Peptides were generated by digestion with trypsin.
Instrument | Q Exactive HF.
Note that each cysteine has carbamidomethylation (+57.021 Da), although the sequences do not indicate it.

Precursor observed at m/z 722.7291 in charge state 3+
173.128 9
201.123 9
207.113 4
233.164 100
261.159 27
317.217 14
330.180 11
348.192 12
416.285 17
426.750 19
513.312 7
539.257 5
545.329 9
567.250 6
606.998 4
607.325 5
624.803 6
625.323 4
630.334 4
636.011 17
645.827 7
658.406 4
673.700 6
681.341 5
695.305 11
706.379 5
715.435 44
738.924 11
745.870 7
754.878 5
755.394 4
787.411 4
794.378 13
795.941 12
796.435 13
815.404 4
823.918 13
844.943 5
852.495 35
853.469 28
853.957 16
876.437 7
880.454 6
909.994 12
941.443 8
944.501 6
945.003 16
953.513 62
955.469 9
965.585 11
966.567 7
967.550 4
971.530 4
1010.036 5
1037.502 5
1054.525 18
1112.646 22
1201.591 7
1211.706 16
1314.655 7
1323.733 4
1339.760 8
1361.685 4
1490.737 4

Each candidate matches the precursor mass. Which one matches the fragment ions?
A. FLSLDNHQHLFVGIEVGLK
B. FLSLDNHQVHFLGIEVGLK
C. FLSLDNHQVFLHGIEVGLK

C.

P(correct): 0.99
What each peak is: 317.217 (y3); 416.285 (y4); 545.329 (y5); 658.406 (y6); 715.435 (y7); 852.495 (y8); 426.750 (y8++); 965.585 (y9); 1112.646 (y10); 1211.706 (y11); 1339.760 (y12); 738.924 (y13++); 795.941 (y14++); 853.469 (y15++); 909.994 (y16++); 606.998 (y16+++); 953.513 (y17++); 636.011 (y17+++); 1010.036 (y18++); 673.700 (y18+++); 261.159 (b2); 348.192 (b3); 955.469 (b8); 1054.525 (b9); 1201.591 (b10); 754.878 (b13++); 844.943 (y15-NH3++); 944.501 (y17-H2O++); 330.180 (b3-H2O); 1037.502 (b9-NH3); 1490.737 (b13-H2O); 745.870 (b13-H2O++); 945.003 (b17-H2O++); 233.164 (a2); 173.128 (int LS-CO); 201.123 (int LS)